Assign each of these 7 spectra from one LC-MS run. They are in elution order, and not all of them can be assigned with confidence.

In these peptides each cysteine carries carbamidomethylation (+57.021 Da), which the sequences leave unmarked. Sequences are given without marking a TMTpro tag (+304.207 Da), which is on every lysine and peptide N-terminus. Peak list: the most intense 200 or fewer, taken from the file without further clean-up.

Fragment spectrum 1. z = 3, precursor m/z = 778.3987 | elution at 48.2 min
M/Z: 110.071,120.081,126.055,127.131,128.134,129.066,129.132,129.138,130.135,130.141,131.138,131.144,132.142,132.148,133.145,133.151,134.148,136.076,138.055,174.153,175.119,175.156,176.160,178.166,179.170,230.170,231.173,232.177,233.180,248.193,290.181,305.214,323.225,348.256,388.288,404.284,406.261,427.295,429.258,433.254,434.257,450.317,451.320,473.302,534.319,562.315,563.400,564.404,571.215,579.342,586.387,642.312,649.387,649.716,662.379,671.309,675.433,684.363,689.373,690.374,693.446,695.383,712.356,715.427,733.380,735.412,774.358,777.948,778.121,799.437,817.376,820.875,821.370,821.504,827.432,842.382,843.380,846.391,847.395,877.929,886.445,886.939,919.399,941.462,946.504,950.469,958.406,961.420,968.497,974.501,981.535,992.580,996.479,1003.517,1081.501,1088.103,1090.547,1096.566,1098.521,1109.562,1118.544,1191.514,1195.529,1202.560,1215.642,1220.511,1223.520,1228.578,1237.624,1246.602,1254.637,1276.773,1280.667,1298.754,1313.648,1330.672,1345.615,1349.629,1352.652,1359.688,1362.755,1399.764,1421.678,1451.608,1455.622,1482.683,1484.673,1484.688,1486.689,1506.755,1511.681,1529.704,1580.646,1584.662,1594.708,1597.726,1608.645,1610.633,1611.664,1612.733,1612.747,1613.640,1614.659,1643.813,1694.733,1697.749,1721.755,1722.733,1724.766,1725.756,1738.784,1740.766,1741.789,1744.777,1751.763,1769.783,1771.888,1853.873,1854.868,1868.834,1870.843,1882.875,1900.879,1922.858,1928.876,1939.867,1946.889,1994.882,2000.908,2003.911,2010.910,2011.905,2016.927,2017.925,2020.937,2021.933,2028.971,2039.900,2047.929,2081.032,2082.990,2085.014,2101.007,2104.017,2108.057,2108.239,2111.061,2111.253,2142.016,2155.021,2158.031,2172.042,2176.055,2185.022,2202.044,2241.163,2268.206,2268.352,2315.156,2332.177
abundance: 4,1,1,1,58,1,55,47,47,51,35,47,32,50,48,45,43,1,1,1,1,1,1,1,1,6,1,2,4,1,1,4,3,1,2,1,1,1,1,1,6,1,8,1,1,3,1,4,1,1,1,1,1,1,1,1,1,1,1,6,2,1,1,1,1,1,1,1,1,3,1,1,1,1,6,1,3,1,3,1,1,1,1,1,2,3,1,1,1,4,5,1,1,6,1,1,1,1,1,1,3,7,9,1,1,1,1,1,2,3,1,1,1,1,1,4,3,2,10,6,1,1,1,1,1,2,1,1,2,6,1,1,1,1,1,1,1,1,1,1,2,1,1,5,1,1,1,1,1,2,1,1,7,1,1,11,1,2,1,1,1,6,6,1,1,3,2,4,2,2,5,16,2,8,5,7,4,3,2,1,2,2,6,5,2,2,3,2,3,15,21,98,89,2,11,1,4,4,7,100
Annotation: 451.320 y_1 +K, 564.404 y_2 +L, 693.446 y_3 +E, 821.504 y_4 +Q, 981.535 y_5 +C, 1118.544 y_6 +D[Cation:Na], 1246.602 y_7 +Q, 1359.688 y_8 +L, 1506.755 y_9 +F, 1643.813 y_10 +H, 1771.888 y_11 +Q, 886.445 y_11++, 950.469 y_12++ +Q, 434.257 b_1 +E, 562.315 b_2 +Q, 690.374 b_3 +Q, 827.432 b_4 +H, 974.501 b_5 +F, 1215.642 b_7 +LQ, 1352.652 b_8 +D[Cation:Na], 820.875 b_10++ +CQ, 1769.783 b_11 +E, 1882.875 b_12 +L, 675.433 y_3-H2O, 877.929 y_11-NH3++, 941.462 y_12-H2O++, 1751.763 b_11-H2O, 406.261 a_1, 534.319 a_2, 662.379 a_3, 799.437 a_4, 946.504 a_5, 1741.789 a_11, 1854.868 a_12, 110.071 imm. H, 120.081 imm. F, 305.214 tag ion, 127.131 reporter ion, 128.134 reporter ion, 129.132 reporter ion, 129.138 reporter ion, 130.135 reporter ion, 130.141 reporter ion, 131.138 reporter ion, 131.144 reporter ion, 132.142 reporter ion, 132.148 reporter ion, 133.145 reporter ion, 133.151 reporter ion, 134.148 reporter ion, 821.370 b_10++ M+1, 886.939 y_11++ M+1
Proposed sequence: EQQHFLQDCQELK plus a sodium ion in place of a proton (+21.982 Da), site not determined
Probability: 90%
Neutral mass: 2332.174 Da

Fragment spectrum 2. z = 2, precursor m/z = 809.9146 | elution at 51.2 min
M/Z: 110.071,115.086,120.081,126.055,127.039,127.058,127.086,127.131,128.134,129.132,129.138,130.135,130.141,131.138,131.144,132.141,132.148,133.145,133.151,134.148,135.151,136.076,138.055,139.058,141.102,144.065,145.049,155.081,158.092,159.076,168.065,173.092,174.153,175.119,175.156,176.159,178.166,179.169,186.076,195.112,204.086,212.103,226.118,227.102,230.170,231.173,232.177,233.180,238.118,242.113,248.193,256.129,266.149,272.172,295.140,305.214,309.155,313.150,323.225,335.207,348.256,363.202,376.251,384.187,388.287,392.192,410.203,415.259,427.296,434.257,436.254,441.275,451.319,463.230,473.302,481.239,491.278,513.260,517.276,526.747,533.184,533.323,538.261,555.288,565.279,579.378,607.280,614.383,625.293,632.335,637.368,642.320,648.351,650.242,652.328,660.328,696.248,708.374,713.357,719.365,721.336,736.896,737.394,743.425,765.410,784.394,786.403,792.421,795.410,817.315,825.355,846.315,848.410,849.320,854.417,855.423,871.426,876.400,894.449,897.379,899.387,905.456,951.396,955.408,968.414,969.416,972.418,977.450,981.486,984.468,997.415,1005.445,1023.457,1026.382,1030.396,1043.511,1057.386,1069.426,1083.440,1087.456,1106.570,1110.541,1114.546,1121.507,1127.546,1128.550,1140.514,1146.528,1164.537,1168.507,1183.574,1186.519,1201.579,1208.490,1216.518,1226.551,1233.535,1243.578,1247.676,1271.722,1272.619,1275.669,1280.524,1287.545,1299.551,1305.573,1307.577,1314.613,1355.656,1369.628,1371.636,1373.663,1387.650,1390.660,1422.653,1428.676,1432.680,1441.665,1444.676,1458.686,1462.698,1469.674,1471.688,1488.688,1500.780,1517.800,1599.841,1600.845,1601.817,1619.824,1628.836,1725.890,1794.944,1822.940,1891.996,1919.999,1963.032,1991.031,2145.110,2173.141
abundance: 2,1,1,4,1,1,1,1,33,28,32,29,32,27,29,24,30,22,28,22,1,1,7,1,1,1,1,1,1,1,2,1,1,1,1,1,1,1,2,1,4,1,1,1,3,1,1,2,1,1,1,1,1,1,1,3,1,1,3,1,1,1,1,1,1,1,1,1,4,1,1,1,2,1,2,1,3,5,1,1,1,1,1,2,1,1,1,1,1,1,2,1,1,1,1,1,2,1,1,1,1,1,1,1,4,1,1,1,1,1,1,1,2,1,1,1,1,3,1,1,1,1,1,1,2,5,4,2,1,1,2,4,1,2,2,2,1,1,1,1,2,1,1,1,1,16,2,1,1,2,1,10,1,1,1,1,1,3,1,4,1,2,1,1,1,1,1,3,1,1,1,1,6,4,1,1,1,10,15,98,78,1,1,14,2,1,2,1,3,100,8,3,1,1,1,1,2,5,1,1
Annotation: 451.319 y_1 +K, 614.383 y_2 +Y, 743.425 y_3 +E, 894.449 y_4 +E[Cation:Na], 981.486 y_5 +S, 1128.550 y_6 +F, 1243.578 y_7 +D, 376.251 b_1 +A, 491.278 b_2 +D, 876.400 b_5 +FSE[Cation:Na], 1005.445 b_6 +E, 1168.507 b_7 +Y, 1110.541 y_6-H2O, 1226.551 y_7-NH3, 348.256 a_1, 848.410 a_5, 977.450 a_6, 1140.514 a_7, 120.081 imm. F, 136.076 imm. Y, 305.214 tag ion, 127.131 reporter ion, 128.134 reporter ion, 129.132 reporter ion, 129.138 reporter ion, 130.135 reporter ion, 130.141 reporter ion, 131.138 reporter ion, 131.144 reporter ion, 132.141 reporter ion, 132.148 reporter ion, 133.145 reporter ion, 133.151 reporter ion, 134.148 reporter ion, 135.151 reporter ion
Proposed sequence: ADFSEEYK with a sodium ion in place of a proton (+21.982 Da) (unlocalised)
Probability: 40%
Neutral mass: 1617.815 Da

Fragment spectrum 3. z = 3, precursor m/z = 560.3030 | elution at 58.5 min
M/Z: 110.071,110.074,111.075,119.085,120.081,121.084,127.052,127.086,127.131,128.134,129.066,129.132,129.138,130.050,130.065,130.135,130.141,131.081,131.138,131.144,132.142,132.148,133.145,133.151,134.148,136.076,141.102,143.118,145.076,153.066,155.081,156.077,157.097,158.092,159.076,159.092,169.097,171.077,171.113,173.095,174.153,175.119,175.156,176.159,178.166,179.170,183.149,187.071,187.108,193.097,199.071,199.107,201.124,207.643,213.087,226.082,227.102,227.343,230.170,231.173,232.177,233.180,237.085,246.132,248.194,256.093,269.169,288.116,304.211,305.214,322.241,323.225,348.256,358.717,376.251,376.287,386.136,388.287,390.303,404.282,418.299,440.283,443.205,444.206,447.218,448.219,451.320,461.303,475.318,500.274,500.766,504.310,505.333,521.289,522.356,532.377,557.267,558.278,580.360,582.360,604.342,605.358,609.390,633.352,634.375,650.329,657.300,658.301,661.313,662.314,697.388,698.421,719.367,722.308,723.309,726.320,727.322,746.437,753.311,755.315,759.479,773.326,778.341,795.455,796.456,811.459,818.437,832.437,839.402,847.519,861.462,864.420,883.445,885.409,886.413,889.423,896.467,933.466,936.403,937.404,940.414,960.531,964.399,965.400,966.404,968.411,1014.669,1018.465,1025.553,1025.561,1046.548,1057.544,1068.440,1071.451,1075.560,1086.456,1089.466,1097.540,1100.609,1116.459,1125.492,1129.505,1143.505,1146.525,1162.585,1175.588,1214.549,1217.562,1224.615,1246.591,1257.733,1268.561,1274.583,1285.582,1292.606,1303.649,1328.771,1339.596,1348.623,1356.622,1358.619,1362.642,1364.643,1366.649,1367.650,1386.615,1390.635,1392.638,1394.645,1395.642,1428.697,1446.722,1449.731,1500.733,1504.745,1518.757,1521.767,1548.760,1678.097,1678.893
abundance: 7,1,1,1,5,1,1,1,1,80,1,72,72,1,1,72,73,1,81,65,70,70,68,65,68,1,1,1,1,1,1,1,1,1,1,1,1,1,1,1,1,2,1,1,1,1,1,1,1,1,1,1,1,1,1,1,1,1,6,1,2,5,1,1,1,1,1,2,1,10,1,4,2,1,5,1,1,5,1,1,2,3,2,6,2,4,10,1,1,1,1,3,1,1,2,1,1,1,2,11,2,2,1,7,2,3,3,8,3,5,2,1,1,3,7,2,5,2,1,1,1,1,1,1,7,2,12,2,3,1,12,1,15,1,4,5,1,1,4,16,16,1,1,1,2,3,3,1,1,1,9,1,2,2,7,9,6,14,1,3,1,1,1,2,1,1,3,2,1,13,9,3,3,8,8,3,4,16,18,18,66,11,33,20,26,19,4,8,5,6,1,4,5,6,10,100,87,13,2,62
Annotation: 451.320 y_1 +K, 582.360 y_2 +M, 719.367 y_3 +D[Cation:Na], 818.437 y_4 +V, 933.466 y_5 +D, 1046.548 y_6 +L, 1175.588 y_7 +E, 1303.649 y_8 +Q, 376.251 b_1 +A, 504.310 b_2 +Q, 633.352 b_3 +E, 746.437 b_4 +L, 861.462 b_5 +D, 960.531 b_6 +V, 1097.540 b_7 +D[Cation:Na], 348.256 a_1, 605.358 a_3, 1678.893 precursor, 305.214 tag ion, 127.131 reporter ion, 128.134 reporter ion, 129.132 reporter ion, 129.138 reporter ion, 130.135 reporter ion, 130.141 reporter ion, 131.138 reporter ion, 131.144 reporter ion, 132.142 reporter ion, 132.148 reporter ion, 133.145 reporter ion, 133.151 reporter ion, 134.148 reporter ion
Proposed sequence: AQELDVDMK with a sodium ion in place of a proton (+21.982 Da); the site is not settled
Probability: 40%
Neutral mass: 1677.887 Da

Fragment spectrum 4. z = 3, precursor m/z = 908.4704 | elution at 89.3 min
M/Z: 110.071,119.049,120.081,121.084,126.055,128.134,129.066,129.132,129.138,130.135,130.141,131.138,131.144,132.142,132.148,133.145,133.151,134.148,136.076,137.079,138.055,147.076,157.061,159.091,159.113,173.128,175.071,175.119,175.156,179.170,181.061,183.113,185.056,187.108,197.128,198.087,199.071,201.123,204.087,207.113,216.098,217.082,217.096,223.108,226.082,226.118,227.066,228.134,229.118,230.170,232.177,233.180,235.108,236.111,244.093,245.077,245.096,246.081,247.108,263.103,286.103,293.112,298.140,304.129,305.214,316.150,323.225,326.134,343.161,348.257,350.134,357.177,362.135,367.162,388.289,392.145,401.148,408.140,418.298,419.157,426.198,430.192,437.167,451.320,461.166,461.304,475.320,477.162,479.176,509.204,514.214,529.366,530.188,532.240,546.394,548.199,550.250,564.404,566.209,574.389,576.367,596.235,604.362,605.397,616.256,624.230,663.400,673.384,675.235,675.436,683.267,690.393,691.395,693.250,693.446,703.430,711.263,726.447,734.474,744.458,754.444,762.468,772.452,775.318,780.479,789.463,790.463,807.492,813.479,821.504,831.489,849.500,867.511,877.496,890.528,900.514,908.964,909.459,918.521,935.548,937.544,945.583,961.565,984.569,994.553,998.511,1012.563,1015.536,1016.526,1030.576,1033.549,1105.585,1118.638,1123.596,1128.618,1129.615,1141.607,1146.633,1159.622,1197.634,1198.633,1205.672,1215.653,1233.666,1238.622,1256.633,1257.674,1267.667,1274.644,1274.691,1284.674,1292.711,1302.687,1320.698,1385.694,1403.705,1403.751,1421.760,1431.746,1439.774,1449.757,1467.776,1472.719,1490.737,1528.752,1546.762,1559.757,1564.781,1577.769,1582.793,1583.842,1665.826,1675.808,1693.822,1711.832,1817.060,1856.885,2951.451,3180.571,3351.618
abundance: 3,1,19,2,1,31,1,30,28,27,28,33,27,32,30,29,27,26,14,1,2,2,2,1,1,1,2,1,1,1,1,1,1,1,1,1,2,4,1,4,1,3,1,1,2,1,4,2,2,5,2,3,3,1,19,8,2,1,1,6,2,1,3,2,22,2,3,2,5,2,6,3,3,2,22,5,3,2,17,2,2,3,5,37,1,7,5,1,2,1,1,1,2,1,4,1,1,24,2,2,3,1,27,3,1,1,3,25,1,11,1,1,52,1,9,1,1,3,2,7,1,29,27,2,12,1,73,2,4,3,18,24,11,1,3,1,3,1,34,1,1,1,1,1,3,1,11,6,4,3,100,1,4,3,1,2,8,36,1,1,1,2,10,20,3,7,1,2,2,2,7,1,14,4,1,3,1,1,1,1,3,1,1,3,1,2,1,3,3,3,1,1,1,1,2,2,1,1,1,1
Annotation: none
Proposed sequence: not identified
Neutral mass: 2722.389 Da

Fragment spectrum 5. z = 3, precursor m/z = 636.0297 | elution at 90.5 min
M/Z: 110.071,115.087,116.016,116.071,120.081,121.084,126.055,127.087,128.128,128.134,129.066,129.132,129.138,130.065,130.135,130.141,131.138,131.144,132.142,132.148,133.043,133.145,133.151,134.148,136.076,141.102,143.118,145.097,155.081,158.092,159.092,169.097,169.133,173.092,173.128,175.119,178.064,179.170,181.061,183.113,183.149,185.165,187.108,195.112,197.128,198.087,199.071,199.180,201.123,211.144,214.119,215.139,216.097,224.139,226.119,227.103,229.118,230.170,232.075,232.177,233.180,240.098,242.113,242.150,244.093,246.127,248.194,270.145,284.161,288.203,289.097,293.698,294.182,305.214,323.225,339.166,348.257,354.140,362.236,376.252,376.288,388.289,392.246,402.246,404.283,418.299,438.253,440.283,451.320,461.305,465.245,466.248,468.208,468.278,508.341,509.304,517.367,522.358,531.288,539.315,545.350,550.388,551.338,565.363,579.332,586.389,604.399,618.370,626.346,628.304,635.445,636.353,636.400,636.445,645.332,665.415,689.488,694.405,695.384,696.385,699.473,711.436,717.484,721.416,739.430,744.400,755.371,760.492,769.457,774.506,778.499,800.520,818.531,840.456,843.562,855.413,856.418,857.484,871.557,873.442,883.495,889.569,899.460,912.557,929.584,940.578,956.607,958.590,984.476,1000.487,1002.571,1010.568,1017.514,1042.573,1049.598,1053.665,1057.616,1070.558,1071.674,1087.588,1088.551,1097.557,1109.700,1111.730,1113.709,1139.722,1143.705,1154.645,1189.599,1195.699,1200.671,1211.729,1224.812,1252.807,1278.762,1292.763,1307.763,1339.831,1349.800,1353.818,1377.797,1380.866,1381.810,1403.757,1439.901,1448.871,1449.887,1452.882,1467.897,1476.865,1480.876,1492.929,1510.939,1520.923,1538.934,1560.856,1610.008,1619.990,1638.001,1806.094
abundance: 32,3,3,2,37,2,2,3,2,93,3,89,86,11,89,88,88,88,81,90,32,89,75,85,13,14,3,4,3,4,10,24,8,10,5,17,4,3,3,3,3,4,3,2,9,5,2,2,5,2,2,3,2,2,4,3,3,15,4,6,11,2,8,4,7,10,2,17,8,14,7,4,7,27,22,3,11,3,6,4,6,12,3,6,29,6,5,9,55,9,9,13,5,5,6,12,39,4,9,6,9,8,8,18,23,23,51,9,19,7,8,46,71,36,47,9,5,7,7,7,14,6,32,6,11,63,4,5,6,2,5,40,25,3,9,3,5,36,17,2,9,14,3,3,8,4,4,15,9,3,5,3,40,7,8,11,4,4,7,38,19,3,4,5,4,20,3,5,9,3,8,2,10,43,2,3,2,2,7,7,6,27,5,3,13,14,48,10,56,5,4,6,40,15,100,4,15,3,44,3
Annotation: 175.119 y_1 +R, 288.203 y_2 +L, 402.246 y_3 +N, 531.288 y_4 +Q[Deamidated], 645.332 y_5 +N, 744.400 y_6 +V, 857.484 y_7 +L, 1017.514 y_8 +C, 1088.551 y_9 +A, 1189.599 y_10 +T, 404.283 b_1 +V, 517.367 b_2 +I, 604.399 b_3 +S, 717.484 b_4 +L, 818.531 b_5 +T, 889.569 b_6 +A, 1049.598 b_7 +C, 158.092 y_1-NH3, 628.304 y_5-NH3, 840.456 y_7-NH3, 1000.487 y_8-NH3, 586.389 b_3-H2O, 699.473 b_4-H2O, 800.520 b_5-H2O, 871.557 b_6-H2O, 376.288 a_1, 689.488 a_4, 133.043 imm. C(cam), 305.214 tag ion, 128.128 reporter ion, 128.134 reporter ion, 129.132 reporter ion, 129.138 reporter ion, 130.135 reporter ion, 130.141 reporter ion, 131.138 reporter ion, 131.144 reporter ion, 132.142 reporter ion, 132.148 reporter ion, 133.145 reporter ion, 133.151 reporter ion, 134.148 reporter ion
Proposed sequence: VISLTACLVNQ[Deamidated]NLR
Probability: 60%
Could also be: VISLTACLVNQN[Deamidated]LR, 30%; VISLTACLVN[Deamidated]QNLR, 10%
The fragments leave the site open.
Neutral mass: 1905.067 Da

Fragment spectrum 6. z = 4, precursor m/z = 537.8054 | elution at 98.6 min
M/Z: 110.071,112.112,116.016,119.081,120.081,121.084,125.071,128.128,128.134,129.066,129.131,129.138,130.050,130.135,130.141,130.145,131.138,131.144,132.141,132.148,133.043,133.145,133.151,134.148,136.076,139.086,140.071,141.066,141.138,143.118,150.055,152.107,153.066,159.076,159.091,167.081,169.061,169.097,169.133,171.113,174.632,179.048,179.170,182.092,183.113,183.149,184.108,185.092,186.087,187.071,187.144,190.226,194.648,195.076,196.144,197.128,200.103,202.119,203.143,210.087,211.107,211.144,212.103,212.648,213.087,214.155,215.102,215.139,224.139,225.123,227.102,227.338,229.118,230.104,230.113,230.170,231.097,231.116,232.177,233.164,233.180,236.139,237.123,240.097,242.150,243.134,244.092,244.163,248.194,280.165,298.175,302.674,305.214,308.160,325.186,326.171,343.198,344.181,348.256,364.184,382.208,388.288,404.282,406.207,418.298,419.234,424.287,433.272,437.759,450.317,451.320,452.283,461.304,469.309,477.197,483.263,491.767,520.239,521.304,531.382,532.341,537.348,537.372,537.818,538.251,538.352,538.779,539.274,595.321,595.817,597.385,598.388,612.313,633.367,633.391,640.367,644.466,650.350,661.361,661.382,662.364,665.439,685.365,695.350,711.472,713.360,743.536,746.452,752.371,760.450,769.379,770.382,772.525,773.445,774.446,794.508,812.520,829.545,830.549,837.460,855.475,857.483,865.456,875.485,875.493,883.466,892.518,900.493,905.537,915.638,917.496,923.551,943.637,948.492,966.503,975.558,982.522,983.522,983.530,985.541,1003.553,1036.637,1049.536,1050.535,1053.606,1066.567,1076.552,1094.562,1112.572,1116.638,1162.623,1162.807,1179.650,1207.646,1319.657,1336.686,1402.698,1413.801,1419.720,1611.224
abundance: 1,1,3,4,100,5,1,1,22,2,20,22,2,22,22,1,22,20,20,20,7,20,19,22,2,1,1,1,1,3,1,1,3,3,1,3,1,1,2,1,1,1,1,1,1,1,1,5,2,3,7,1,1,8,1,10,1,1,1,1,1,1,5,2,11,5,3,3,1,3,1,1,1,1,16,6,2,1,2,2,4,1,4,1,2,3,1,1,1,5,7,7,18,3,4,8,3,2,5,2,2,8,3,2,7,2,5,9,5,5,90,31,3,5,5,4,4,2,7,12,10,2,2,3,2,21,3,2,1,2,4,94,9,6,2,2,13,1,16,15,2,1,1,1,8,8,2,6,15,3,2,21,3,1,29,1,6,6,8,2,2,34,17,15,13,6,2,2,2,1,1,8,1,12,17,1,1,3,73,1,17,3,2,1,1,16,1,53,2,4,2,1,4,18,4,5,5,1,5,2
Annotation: 451.320 y_1 +K, 598.388 y_2 +F, 711.472 y_3 +L, 812.520 y_4 +T, 452.283 b_1 +F, 612.313 b_2 +C, 713.360 b_3 +T, 770.382 b_4 +G, 883.466 b_5 +L, 966.503 b_6 +T[Dehydrated], 1094.562 b_7 +Q, 1207.646 b_8 +I, 1336.686 b_9 +E, 794.508 y_4-H2O, 923.551 y_5-H2O, 1036.637 y_6-H2O, 695.350 b_3-H2O, 752.371 b_4-H2O, 865.456 b_5-H2O, 948.492 b_6-H2O, 1076.552 b_7-H2O, 1319.657 b_9-NH3, 1419.720 b_10-H2O, 424.287 a_1, 685.365 a_3, 855.475 a_5, 1066.567 a_7, 1179.650 a_8, 141.066 internal TG-H2O, 143.118 internal GL-CO, 159.076 internal TG, 169.133 internal LT[Dehydrated]-CO, 171.113 internal GL, 184.108 internal T[Dehydrated]Q-CO, 187.144 internal TL-CO, 197.128 internal LT[Dehydrated], 212.103 internal T[Dehydrated]Q, 213.087 internal ET-H2O, 214.155 internal QI-CO, 215.139 internal TL, 225.123 internal IE-H2O, 231.097 internal ET, 242.150 internal QI, 243.134 internal IE, 325.186 internal LT[Dehydrated]Q, 326.171 internal IET-H2O, 344.181 internal IET, 382.208 internal GLT[Dehydrated]Q, 120.081 imm. F, 133.043 imm. C(cam), 305.214 tag ion, 128.128 reporter ion, 128.134 reporter ion, 129.131 reporter ion, 129.138 reporter ion, 130.135 reporter ion, 130.141 reporter ion, 130.145 reporter ion, 131.138 reporter ion, 131.144 reporter ion, 132.141 reporter ion, 132.148 reporter ion, 133.145 reporter ion, 133.151 reporter ion, 134.148 reporter ion, 121.084 imm. F M+1
Proposed sequence: FCTGLT[Dehydrated]QIETLFK
Probability: 85%
Modifications: dehydration on T6
Explained intensity: 61%
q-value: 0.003
Neutral mass: 2147.192 Da

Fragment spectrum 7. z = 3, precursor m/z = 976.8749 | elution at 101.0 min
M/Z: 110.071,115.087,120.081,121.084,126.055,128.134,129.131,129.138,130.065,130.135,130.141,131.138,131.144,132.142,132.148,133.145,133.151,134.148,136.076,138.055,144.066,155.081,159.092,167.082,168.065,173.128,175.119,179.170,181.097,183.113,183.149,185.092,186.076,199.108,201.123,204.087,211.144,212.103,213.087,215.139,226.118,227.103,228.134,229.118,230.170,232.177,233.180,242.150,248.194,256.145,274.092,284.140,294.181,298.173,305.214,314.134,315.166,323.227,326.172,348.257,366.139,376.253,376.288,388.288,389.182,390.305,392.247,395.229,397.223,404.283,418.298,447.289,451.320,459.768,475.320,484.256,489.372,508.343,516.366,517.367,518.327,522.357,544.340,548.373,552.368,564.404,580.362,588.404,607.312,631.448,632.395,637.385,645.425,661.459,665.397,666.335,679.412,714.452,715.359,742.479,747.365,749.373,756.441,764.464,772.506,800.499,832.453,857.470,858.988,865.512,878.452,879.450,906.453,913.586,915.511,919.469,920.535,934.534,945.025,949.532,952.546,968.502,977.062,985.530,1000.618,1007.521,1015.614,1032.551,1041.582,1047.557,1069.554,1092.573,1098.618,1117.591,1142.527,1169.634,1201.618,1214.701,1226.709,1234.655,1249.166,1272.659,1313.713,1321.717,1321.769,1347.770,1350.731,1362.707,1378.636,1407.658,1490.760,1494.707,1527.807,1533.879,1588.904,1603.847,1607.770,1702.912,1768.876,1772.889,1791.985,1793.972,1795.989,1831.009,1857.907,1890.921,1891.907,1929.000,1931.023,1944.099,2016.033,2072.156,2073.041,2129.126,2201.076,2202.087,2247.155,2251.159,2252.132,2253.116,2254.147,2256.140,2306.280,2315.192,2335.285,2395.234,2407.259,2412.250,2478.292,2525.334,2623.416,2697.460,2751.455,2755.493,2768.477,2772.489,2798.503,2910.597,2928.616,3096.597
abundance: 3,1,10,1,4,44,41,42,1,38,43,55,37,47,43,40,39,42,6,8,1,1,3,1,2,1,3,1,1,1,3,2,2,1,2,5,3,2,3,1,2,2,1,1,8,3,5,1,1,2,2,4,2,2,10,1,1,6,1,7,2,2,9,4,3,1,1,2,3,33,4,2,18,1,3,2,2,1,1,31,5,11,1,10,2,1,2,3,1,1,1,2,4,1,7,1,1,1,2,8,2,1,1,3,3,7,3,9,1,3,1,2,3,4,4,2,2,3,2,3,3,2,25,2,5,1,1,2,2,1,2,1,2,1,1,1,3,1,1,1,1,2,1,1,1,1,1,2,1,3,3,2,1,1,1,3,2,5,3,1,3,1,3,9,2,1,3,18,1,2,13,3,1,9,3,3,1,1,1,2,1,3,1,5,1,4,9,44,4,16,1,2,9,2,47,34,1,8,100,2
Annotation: none
Proposed sequence: unassigned
Neutral mass: 2927.603 Da

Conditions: Sample from Rattus norvegicus. The protease used was trypsin. Instrument = Q Exactive HF.